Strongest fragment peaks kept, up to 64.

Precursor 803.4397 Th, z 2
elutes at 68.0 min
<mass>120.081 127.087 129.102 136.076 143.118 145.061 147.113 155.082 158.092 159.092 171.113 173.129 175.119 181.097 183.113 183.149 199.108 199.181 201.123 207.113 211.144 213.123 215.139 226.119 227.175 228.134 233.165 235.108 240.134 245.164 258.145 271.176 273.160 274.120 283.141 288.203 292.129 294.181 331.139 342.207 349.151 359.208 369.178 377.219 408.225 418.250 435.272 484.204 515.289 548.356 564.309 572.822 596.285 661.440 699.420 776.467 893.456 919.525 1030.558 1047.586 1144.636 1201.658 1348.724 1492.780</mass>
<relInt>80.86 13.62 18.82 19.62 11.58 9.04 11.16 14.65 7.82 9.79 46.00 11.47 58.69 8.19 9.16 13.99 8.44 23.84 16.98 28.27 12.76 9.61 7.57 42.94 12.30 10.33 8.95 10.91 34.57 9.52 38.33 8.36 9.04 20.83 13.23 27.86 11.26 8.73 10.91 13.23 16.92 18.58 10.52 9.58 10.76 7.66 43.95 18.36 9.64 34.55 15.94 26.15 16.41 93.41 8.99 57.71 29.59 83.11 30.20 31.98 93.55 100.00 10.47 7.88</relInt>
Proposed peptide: IGSFGPQE(+14.02)DLLFLR
Est. probability: 90%
Mods: methylation on E8 | Elemental formula: C75H116N18O21 | Precursor mass error: +5.4 ppm | Backbone bonds with an ion: 13 of 13
Matched peaks: 120.081 immonium F, 127.087 internal GP-28, 143.118 a2, 145.061 internal GS, 155.082 internal GP, 158.092 y1-17, 171.113 b2, 175.119 y1, 199.181 internal LL-28, 207.113 internal SF-28, 226.119 internal PQ, 227.175 internal LL, 235.108 internal SF, 240.134 b3-18, 258.145 b3, 271.176 y2-17, 274.120 internal GSF-18, 283.141 internal GPQ, 288.203 y2, 292.129 internal GSF, 349.151 internal GSFG, 369.178 internal PQE(+14.02), 418.250 y3-17, 435.272 y3, 484.204 internal PQE(+14.02)D, 515.289 y8-18^2, 548.356 y4, 564.309 y9-17^2, 572.822 y9^2, 661.440 y5, 776.467 y6, 919.525 y7, 1030.558 y8-17, 1047.586 y8, 1144.636 y9, 1201.658 y10, 1348.724 y11, 1492.780 y13

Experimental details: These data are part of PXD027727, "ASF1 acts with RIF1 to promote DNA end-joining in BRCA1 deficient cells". Organism: Homo sapiens. The sample: strain: HEK293T; material: cells; genotype: overexpression of SFB-tagged ASF1B; treatment: bait: SFB-ASF1B; extract: tandem affinity purification. Proteins were cut into peptides with trypsin. The peptide ions were fragmented by HCD; the mass spectrometer was Q Exactive HF.